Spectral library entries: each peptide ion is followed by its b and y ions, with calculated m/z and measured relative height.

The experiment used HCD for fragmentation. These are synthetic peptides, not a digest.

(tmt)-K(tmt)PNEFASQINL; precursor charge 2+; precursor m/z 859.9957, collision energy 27
246.145, 70 [y(2)] | 359.229, 50 [y(3)] | 487.287, 20 [y(4)] | 537.821, 40 [b(5)²⁺] | 573.340, 90 [b(6)²⁺] | 574.320, 20 [y(5)] |
587.428, 160 [b(1)] | 616.856, 90 [b(7)²⁺] | 680.885, 899 [b(8)²⁺] | 737.427, 999 [b(9)²⁺] | 794.448, 619 [b(10)²⁺] | 927.566, 20 [b(4)] |
1074.635, 30 [b(5)] | 1132.563, 40 [y(10)] | 1145.672, 50 [b(6)] | 1232.704, 30 [b(7)] | 1360.763, 40 [b(8)] | 1473.847, 20 [b(9)]

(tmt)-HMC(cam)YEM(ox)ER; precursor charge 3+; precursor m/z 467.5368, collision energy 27
175.119, 150 [y(1)] | 184.118, 80 [b(1)²⁺] | 226.102, 20 [y(3)²⁺] | 249.638, 60 [b(2)²⁺] | 304.162, 50 [y(2)] | 329.654, 529 [b(3)²⁺] |
367.229, 999 [b(1)] | 372.155, 50 [y(5)²⁺] | 411.185, 100 [b(4)²⁺] | 451.197, 210 [y(3)] | 452.170, 160 [y(6)²⁺] | 475.707, 170 [b(5)²⁺] |
498.270, 310 [b(2)] | 517.691, 170 [y(7)²⁺] | 549.224, 60 [b(6)²⁺] | 580.240, 330 [y(4)] | 658.300, 190 [b(3)] | 743.303, 480 [y(5)] |
821.364, 20 [b(4)] | 903.333, 190 [y(6)]

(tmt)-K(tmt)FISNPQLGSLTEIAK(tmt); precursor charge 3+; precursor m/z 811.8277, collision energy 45
294.218, 200 [b(1)²⁺] | 367.752, 380 [b(2)²⁺] | 376.276, 569 [y(1)] | 424.294, 310 [b(3)²⁺] | 447.313, 669 [y(2)] | 467.810, 430 [b(4)²⁺] |
524.831, 999 [b(5)²⁺] | 560.397, 340 [y(3)] | 573.358, 220 [b(6)²⁺] | 587.428, 410 [b(1)] | 637.387, 270 [b(7)²⁺] | 689.440, 200 [y(4)] |
693.929, 30 [b(8)²⁺] | 722.440, 20 [b(9)²⁺] | 734.497, 290 [b(2)] | 790.487, 250 [y(5)] | 847.581, 180 [b(3)] | 903.571, 60 [y(6)] |
934.613, 150 [b(4)] | 990.603, 60 [y(7)] | 1047.625, 140 [y(8)] | 1048.656, 509 [b(5)] | 1145.708, 10 [b(6)] | 1160.709, 50 [y(9)] |
1273.767, 20 [b(7)]

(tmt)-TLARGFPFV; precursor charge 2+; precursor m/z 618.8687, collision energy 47
118.086, 52 [y(1)] | 265.155, 723 [y(2)] | 331.218, 758 [b(1)] | 336.224, 396 [b(4)²⁺] | 362.207, 534 [y(3)] | 364.734, 224 [b(5)²⁺] |
438.269, 69 [b(6)²⁺] | 444.302, 999 [b(2)] | 486.795, 86 [b(7)²⁺] | 509.276, 103 [y(4)] | 515.339, 706 [b(3)] | 671.440, 52 [b(4)] |
722.398, 69 [y(6)] | 793.436, 52 [y(7)] | 906.520, 86 [y(8)]

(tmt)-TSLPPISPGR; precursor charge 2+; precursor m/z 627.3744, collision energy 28
175.119, 210 [y(1)] | 329.193, 130 [y(3)] | 331.218, 260 [b(1)] | 416.225, 80 [y(4)] | 418.250, 230 [b(2)] | 531.334, 999 [b(3)] |
628.387, 290 [b(4)] | 723.415, 959 [y(7)] | 836.499, 90 [y(8)] | 838.524, 130 [b(6)] | 923.531, 230 [y(9)] | 925.556, 210 [b(7)] |
1079.630, 60 [b(9)]

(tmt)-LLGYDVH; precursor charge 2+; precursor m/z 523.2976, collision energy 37
156.077, 999 [y(1)] | 255.145, 250 [y(2)] | 343.254, 190 [b(1)] | 370.172, 20 [y(3)] | 456.338, 100 [b(2)] | 513.360, 140 [b(3)] |
590.257, 10 [y(5)] | 676.423, 110 [b(4)] | 791.450, 869 [b(5)] | 890.518, 70 [b(6)]

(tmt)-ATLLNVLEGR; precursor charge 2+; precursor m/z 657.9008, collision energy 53
175.119, 549 [y(1)] | 232.140, 889 [y(2)] | 301.207, 659 [b(1)] | 361.183, 100 [y(3)] | 402.255, 969 [b(2)] | 474.267, 70 [y(4)] |
515.339, 999 [b(3)] | 573.336, 50 [y(5)] | 628.423, 589 [b(4)] | 687.378, 50 [y(6)] | 742.466, 490 [b(5)] | 800.462, 30 [y(7)] |
841.534, 20 [b(6)]

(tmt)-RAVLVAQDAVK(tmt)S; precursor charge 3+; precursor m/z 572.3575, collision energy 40
106.050, 10 [y(1)] | 193.639, 50 [b(1)²⁺] | 229.158, 70 [b(2)²⁺] | 278.692, 150 [b(3)²⁺] | 335.234, 440 [b(4)²⁺] | 384.768, 539 [b(5)²⁺] |
386.271, 150 [b(1)] | 420.287, 340 [b(6)²⁺] | 463.308, 859 [y(2)] | 484.316, 240 [b(7)²⁺] | 541.830, 999 [b(8)²⁺] | 556.377, 100 [b(3)] |
562.376, 340 [y(3)] | 577.348, 190 [b(9)²⁺] | 626.882, 30 [b(10)²⁺] | 633.413, 370 [y(4)] | 669.461, 250 [b(4)] | 748.440, 270 [y(5)] |
768.529, 160 [b(5)] | 839.566, 130 [b(6)] | 876.499, 70 [y(6)] | 947.536, 60 [y(7)] | 967.625, 20 [b(7)] | 1082.652, 90 [b(8)] |
1153.689, 30 [b(9)] | 1252.757, 10 [b(10)]

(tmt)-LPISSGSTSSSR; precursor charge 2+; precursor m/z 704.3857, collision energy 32
175.119, 70 [y(1)] | 262.151, 10 [y(2)] | 343.254, 809 [b(1)] | 436.215, 10 [y(4)] | 440.307, 20 [b(2)] | 533.262, 40 [y(11)²⁺] |
553.391, 50 [b(3)] | 640.423, 30 [b(4)] | 681.316, 30 [y(7)] | 727.455, 10 [b(5)] | 768.348, 40 [y(8)] | 784.477, 20 [b(6)] |
855.380, 130 [y(9)] | 871.509, 30 [b(7)] | 968.464, 30 [y(10)] | 972.556, 20 [b(8)] | 1059.588, 20 [b(9)] | 1065.517, 999 [y(11)] |
1146.620, 20 [b(10)] | 1233.652, 30 [b(11)]

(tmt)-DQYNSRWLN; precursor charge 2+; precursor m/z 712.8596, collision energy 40
133.061, 240 [y(1)] | 246.145, 100 [y(2)] | 345.197, 999 [b(1)] | 432.224, 10 [y(3)] | 473.256, 569 [b(2)] | 497.251, 659 [b(6)²⁺] |
588.325, 20 [y(4)] | 590.291, 100 [b(7)²⁺] | 636.319, 260 [b(3)] | 646.833, 100 [b(8)²⁺] | 675.357, 40 [y(5)] | 750.362, 260 [b(4)] |
789.400, 30 [y(6)] | 837.394, 150 [b(5)] | 952.464, 40 [y(7)] | 993.495, 10 [b(6)] | 1080.522, 110 [y(8)] | 1179.574, 40 [b(7)]

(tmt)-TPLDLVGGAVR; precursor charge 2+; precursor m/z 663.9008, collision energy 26
175.119, 200 [y(1)] | 331.218, 849 [b(1)] | 402.246, 10 [y(4)] | 459.267, 50 [y(5)] | 498.795, 50 [y(10)²⁺] | 541.355, 30 [b(3)] |
558.336, 30 [y(6)] | 656.382, 739 [b(4)] | 671.420, 679 [y(7)] | 769.466, 70 [b(5)] | 786.447, 40 [y(8)] | 868.534, 80 [b(6)] |
899.531, 20 [y(9)] | 925.556, 40 [b(7)] | 982.577, 30 [b(8)] | 996.584, 999 [y(10)] | 1053.614, 110 [b(9)] | 1152.683, 130 [b(10)]

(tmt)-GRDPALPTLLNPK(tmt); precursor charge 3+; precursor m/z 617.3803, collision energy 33
237.168, 110 [y(2)²⁺] | 279.664, 230 [b(3)²⁺] | 294.189, 60 [y(3)²⁺] | 363.708, 80 [b(5)²⁺] | 376.276, 230 [y(1)] | 420.250, 210 [b(6)²⁺] |
443.293, 10 [b(2)] | 468.777, 90 [b(7)²⁺] | 473.328, 999 [y(2)] | 506.324, 50 [y(7)²⁺] | 519.301, 310 [b(8)²⁺] | 558.320, 110 [b(3)] |
575.843, 509 [b(9)²⁺] | 587.371, 380 [y(3)] | 632.385, 370 [b(10)²⁺] | 689.406, 340 [b(11)²⁺] | 700.456, 210 [y(4)] | 726.410, 40 [b(5)] |
813.540, 60 [y(5)] | 839.494, 170 [b(6)] | 914.587, 40 [y(6)] | 1011.640, 80 [y(7)] | 1037.594, 60 [b(8)] | 1150.678, 50 [b(9)] |
1263.762, 20 [b(10)] | 1292.814, 20 [y(10)] | 1377.805, 30 [b(11)]

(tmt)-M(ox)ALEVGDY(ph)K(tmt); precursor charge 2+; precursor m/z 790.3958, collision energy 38
376.276, 500 [y(1)] | 377.206, 500 [b(1)] | 396.181, 30 [y(4)²⁺] | 445.715, 20 [y(5)²⁺] | 448.243, 280 [b(2)] | 561.327, 170 [b(3)] |
619.305, 999 [y(2)] | 690.369, 250 [b(4)] | 734.332, 150 [y(3)] | 789.438, 70 [b(5)] | 791.354, 709 [y(4)] | 846.459, 10 [b(6)] |
890.422, 380 [y(5)] | 961.486, 60 [b(7)] | 1019.465, 100 [y(6)] | 1132.549, 150 [y(7)] | 1203.586, 220 [y(8)]

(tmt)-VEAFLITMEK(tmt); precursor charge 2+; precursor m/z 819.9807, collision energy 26
329.239, 719 [b(1)] | 376.276, 679 [y(1)] | 458.281, 659 [b(2)] | 505.318, 350 [y(2)] | 529.318, 529 [b(3)] | 636.359, 360 [y(3)] |
676.387, 619 [b(4)] | 737.406, 999 [y(4)] | 789.471, 829 [b(5)] | 850.491, 669 [y(5)] | 902.555, 709 [b(6)] | 963.575, 390 [y(6)] |
1003.603, 250 [b(7)] | 1110.643, 270 [y(7)] | 1134.643, 70 [b(8)] | 1181.680, 310 [y(8)] | 1263.686, 230 [b(9)] | 1310.723, 380 [y(9)]